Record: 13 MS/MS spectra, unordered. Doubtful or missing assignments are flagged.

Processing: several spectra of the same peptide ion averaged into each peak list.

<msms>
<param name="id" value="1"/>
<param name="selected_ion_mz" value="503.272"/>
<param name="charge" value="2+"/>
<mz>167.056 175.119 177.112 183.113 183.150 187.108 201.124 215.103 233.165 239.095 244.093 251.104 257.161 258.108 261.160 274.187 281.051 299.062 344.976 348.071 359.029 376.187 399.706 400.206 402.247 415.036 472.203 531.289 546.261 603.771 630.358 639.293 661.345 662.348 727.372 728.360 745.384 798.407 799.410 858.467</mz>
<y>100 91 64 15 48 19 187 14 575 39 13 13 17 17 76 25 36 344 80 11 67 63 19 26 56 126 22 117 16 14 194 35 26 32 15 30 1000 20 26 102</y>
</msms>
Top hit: FIDVEQVR
Confidence: 99%
Annotated peaks:
ion	m/z
y1	175.119
DV-CO internal	187.108
DV internal	215.103
a2	233.165
y2-NH3	257.161
EQ internal	258.108
b2	261.160
y2	274.187
b3	376.187
y3	402.247
DVEQ internal	472.203
y4	531.289
y5	630.358
y6-H2O	727.372
y6-NH3	728.360
y6	745.384
y7	858.467

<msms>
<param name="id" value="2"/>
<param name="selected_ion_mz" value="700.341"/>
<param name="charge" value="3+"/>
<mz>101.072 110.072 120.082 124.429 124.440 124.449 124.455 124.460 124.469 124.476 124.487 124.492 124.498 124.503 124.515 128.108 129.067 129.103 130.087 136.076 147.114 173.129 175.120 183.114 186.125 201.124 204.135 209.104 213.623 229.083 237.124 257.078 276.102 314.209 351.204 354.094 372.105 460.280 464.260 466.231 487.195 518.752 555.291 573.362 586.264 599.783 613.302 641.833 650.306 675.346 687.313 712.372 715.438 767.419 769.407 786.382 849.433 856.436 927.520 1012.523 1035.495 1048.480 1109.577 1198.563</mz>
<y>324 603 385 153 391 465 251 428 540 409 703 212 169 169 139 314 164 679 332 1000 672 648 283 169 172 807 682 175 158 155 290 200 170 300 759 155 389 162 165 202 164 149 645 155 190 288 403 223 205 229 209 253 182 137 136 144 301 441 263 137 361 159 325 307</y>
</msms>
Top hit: GAQN(deam)GC(cam)IIAGDNPDAALALEK
Confidence: 80%
Competing matches: GAQNGC(cam)IIAGDN(deam)PDAALALEK (10%)
The fragments leave the site open.
Annotated peaks (top candidate):
ion	m/z
a2	101.072
b2	129.067
y1-H2O	129.103
y1-NH3	130.087
y1	147.114
y4	460.280
y9(2+)	464.260
y5	573.362
y7	715.438
y9	927.520

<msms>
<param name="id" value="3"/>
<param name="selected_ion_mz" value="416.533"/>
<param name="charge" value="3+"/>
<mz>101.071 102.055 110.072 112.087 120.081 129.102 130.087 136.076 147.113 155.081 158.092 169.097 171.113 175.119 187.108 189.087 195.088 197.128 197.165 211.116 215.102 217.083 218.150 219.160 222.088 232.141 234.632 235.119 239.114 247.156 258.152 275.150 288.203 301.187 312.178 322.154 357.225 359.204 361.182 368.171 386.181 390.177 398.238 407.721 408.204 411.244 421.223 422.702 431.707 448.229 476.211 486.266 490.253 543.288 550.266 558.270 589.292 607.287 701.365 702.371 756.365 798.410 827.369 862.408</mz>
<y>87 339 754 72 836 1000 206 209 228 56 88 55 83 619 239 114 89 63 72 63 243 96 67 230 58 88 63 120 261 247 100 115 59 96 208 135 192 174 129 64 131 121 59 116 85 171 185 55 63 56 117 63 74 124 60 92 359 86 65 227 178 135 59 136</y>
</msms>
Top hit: FTHPGTGEVM(ox)R
Confidence: 99%
Annotated peaks:
ion	m/z
immonium E	102.055
immonium H	110.072
immonium R-NH3	112.087
immonium F	120.081
y1-NH3	158.092
y1	175.119
y3(2+)	211.116
y2-CH4SO	258.152
y2	322.154
y3-CH4SO	357.225
b3-H2O	368.171
b3	386.181
y3	421.223
y8-H2O(2+)	422.702
y8(2+)	431.707
y4-CH4SO	486.266
y5-CH4SO	543.288
y4	550.266
y5	607.287
y7-CH4SO	701.365
y8-CH4SO	798.410
b8	827.369
y8	862.408

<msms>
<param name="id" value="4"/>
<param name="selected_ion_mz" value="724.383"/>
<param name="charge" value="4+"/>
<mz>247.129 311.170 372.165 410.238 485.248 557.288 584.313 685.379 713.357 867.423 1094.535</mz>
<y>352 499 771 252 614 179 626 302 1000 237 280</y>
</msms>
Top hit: FSHLVEPGLNWKPTFIDEVKPVNVE
Confidence: 90%
Annotated peaks:
ion	m/z
y2	247.129
PVN internal	311.170
b3	372.165
PVNV internal	410.238
b4	485.248
y5	557.288
b5	584.313
y6	685.379
b6	713.357
b8	867.423
b10	1094.535

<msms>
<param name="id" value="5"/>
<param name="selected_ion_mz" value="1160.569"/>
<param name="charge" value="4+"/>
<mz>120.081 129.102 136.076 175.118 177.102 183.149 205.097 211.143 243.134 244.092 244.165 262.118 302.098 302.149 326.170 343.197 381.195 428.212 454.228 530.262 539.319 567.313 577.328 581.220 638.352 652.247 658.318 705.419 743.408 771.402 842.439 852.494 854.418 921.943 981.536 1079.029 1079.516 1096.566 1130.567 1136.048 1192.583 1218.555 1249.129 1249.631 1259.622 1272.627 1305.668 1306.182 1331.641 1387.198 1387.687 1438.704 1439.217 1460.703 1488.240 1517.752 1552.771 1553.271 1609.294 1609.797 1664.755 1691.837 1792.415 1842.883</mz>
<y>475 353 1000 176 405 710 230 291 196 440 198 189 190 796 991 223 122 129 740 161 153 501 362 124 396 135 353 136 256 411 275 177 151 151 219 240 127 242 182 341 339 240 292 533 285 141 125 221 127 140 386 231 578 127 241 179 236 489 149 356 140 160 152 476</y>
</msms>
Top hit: FPIDQLATDSNYLEVC(cam)YILLNGEKPTQEQYDEFKTTVTR
Confidence: 90%
Annotated peaks:
ion	m/z
immonium F	120.081
immonium Y	136.076
y1	175.118
PID internal	326.170
DQLA internal	428.212
PIDQ internal	454.228
PIDQL internal	567.313
y5	577.328
PIDQLA internal	638.352
y6	705.419
y7	852.494
y15(2+)	921.943
y8	981.536
y18(2+)	1079.029
y18(2+) M+1	1079.516
y9	1096.566
y19(2+)	1136.048
y20(2+)	1192.583
y21(2+)	1249.129
y21(2+) M+1	1249.631
y10	1259.622
y22(2+)	1305.668
y22(2+) M+1	1306.182
y23(2+)	1387.198
y11	1387.687
b25-H2O(2+)	1438.704
b25-NH3(2+)	1439.217
b13-H2O	1460.703
b27-H2O(2+)	1553.271
y15	1842.883

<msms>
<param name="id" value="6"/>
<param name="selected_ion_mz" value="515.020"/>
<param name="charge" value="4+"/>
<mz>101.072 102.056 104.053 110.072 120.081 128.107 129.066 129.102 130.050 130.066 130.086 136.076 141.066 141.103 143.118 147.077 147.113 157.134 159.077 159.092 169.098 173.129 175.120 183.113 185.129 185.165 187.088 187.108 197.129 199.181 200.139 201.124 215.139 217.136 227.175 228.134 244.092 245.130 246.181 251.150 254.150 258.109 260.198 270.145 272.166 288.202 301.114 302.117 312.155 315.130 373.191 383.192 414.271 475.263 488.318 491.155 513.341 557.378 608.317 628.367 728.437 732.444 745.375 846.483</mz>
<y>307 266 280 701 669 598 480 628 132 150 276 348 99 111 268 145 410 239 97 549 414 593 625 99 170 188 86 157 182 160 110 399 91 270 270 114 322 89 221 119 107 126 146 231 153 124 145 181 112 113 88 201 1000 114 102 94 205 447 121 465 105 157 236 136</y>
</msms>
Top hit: GADSC(cam)LVSIAGEGLVDVPAVK
Confidence: 90%
Annotated peaks:
ion	m/z
a2	101.072
immonium E	102.056
b2	129.066
y1-H2O	129.102
y1-NH3	130.086
y1	147.113
b3	244.092
y2	246.181
SIA-H2O internal	254.150
AGE internal	258.109
SIA internal	272.166
DVP internal	312.155
AGEG internal	315.130
C(cam)LV internal	373.191
DVPA internal	383.192
y4	414.271
b5	491.155
y5	513.341
y6	628.367

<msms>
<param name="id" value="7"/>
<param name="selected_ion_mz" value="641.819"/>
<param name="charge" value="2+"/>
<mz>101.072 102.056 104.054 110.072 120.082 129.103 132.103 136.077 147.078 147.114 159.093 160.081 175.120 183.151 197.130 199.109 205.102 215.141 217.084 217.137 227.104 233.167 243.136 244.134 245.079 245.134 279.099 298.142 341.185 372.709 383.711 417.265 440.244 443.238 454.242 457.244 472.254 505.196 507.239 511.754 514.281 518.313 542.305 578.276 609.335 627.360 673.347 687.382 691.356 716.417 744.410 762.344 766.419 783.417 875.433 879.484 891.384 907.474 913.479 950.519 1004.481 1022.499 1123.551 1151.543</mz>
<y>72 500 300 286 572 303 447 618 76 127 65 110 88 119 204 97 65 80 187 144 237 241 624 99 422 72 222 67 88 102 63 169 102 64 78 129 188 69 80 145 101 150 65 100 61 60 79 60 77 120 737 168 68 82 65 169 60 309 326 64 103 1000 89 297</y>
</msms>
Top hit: FLRTPEYDEL
Confidence: 95%
Annotated peaks:
ion	m/z
immonium E	102.056
immonium F	120.082
y1	132.103
immonium Y	136.077
TP internal	199.109
DE-CO internal	217.084
PE internal	227.104
a2	233.167
y2-H2O	243.136
DE internal	245.079
YD internal	279.099
b6(2+)	372.709
b3	417.265
b7(2+)	454.242
PEYD internal	505.196
b8(2+)	511.754
b4	518.313
a6	716.417
b6	744.410
a7	879.484
b7	907.474
b8-H2O	1004.481
b8	1022.499
a9	1123.551
b9	1151.543

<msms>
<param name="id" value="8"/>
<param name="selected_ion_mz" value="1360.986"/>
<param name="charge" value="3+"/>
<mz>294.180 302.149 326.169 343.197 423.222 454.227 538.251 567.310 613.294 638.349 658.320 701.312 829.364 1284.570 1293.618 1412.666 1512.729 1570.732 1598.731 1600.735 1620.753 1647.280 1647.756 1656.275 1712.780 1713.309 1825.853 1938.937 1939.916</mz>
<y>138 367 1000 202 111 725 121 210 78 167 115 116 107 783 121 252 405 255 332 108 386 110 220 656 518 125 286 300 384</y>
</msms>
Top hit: FPIDQLATDSNYLEVC(cam)YILLNGEKPTQEQYDEFK
Confidence: 90%
Annotated peaks:
ion	m/z
y2	294.180
PID internal	326.169
y3	423.222
PIDQ internal	454.227
y4	538.251
PIDQL internal	567.310
PIDQLA internal	638.349
y5	701.312
y6	829.364
y10	1284.570
y11	1412.666
y13	1598.731
y14	1712.780
y15	1825.853
y16	1938.937
y16 M+1	1939.916

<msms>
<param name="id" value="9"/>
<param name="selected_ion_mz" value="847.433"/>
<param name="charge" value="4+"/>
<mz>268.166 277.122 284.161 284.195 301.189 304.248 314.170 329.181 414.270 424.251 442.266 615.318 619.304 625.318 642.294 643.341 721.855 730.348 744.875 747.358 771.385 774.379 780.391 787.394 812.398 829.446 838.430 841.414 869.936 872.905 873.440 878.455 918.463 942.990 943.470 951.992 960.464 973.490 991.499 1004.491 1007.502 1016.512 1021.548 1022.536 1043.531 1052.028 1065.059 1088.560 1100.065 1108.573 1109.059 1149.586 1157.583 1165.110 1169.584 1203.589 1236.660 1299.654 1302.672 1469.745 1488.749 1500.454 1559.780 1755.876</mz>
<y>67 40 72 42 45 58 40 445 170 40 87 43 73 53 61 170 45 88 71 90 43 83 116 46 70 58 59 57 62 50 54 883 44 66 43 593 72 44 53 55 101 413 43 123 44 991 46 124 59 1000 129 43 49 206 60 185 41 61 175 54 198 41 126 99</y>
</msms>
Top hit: FSLVEVTQSPSLLLQGM(ox)VGSQM(ox)PIAVSHGEGR
Confidence: 60%
Competing matches: other (40%)
Annotated peaks:
ion	m/z
y6	642.294
y8	812.398
y17(2+)	872.905
b9-H2O	973.490
b9	991.499
y10	1022.536
b10	1088.560
b11-H2O	1157.583

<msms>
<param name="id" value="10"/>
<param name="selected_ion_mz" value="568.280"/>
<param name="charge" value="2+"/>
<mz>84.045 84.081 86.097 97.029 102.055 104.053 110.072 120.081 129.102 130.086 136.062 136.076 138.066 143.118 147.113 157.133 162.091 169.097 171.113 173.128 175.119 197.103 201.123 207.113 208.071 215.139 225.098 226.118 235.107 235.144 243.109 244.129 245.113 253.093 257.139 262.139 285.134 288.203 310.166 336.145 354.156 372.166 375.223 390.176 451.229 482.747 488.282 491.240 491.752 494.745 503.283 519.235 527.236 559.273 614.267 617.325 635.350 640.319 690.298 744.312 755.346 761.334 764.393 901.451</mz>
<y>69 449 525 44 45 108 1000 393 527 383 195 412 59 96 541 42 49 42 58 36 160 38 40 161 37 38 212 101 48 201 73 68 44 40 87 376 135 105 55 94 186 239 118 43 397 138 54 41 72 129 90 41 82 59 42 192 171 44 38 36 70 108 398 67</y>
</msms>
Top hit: FSHFNGALDK
Confidence: 99%
Annotated peaks:
ion	m/z
immonium K-NH3	84.081
immonium L/I	86.097
immonium H	110.072
immonium F	120.081
y1-H2O	129.102
y1-NH3	130.086
y1	147.113
SH-CO internal	197.103
a2	207.113
SH internal	225.098
b2	235.107
NGA internal	243.109
y2-H2O	244.129
y2-NH3	245.113
HF-CO internal	257.139
y2	262.139
HF internal	285.134
b3-H2O	354.156
b3	372.166
y3	375.223
FNGA internal	390.176
y8(2+)	451.229
a4	491.240
y9(2+)	494.745
y5	503.283
b4	519.235
precursor-H2O(2+)	559.273
y6	617.325
b6	690.298
b7-NH3	744.312
b7	761.334
y7	764.393
y8	901.451

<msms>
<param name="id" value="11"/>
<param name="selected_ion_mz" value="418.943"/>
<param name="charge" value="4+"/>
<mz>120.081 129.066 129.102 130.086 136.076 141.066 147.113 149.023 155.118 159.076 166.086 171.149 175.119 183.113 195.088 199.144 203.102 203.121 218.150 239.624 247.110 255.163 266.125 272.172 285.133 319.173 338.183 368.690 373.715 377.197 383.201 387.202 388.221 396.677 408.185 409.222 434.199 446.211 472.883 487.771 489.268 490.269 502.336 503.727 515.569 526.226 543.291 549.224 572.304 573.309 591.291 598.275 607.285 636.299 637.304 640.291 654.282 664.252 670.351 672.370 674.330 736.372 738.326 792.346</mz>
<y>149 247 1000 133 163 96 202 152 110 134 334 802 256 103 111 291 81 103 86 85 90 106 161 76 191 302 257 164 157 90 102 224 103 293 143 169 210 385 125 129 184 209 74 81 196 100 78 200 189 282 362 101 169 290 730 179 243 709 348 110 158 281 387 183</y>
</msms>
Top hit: GAAGHSSVDVKDDDGSR
Confidence: 99%
Annotated peaks:
ion	m/z
b2	129.066
y1	175.119
AGH internal	266.125
y3	319.173
y7(2+)	396.677
y4	434.199
y8(2+)	446.211
y13(3+)	472.883
y9(2+)	503.727
y15(3+)	515.569
y5	549.224
y12(2+)	640.291
y6	664.252
y7	792.346

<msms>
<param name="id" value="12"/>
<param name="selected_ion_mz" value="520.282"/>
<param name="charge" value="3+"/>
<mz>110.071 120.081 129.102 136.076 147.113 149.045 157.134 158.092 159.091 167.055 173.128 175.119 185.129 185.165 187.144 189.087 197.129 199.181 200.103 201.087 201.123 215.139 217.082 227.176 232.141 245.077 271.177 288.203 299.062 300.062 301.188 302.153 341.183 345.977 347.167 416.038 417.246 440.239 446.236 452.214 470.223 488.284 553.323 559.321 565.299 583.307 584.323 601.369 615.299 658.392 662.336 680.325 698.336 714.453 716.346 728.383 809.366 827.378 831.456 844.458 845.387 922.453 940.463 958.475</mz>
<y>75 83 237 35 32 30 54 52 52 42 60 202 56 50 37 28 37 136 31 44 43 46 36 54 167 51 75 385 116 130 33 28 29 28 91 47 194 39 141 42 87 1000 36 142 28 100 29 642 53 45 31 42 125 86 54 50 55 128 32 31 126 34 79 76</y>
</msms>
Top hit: ETKELDELIAELR
Confidence: 99%
Annotated peaks:
ion	m/z
IA-CO internal	157.134
y1-NH3	158.092
y1	175.119
IA internal	185.129
LI-CO internal	199.181
AE internal	201.087
DE-CO internal	217.082
LI internal	227.176
DE internal	245.077
y2-NH3	271.177
y2	288.203
y5(2+)	301.188
b3-H2O	341.183
y3	417.246
b4-H2O	470.223
y4	488.284
b5-H2O	583.307
y5	601.369
b6-H2O	698.336
y6	714.453
b6	716.346
b7-H2O	827.378
b7	845.387
b8-H2O	940.463
b8	958.475

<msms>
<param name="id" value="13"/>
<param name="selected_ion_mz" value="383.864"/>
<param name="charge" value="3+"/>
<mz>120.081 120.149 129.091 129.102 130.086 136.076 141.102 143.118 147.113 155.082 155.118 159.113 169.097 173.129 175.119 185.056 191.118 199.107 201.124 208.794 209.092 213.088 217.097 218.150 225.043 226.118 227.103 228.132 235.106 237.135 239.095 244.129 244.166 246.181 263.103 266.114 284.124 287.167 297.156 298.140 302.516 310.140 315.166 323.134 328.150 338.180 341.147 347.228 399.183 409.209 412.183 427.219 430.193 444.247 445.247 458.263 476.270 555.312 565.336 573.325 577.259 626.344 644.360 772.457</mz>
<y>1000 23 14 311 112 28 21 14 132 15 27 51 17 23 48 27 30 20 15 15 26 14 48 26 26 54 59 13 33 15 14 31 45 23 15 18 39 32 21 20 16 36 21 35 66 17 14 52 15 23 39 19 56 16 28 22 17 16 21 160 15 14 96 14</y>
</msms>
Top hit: FDDKAPETVK
Confidence: 99%
Annotated peaks:
ion	m/z
immonium F	120.081
y1-H2O	129.102
y1-NH3	130.086
AP-CO internal	141.102
y1	147.113
AP internal	169.097
TV-CO internal	173.129
PE-CO internal	199.107
TV internal	201.124
PE-H2O internal	209.092
PE internal	227.103
a2	235.106
DK internal	244.129
y2	246.181
b2	263.103
y5(2+)	287.167
APE internal	298.140
PET-H2O internal	310.140
DKA internal	315.166
PET internal	328.150
y3	347.228
APET internal	399.183
PETV internal	427.219
DDKA internal	430.193
y8(2+)	444.247
y4-H2O	458.263
y4	476.270
y5-H2O	555.312
y5	573.325
b5	577.259
y6-H2O	626.344
y6	644.360
y7	772.457

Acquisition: Taxonomy: Escherichia coli. Fragmentation technique: HCD.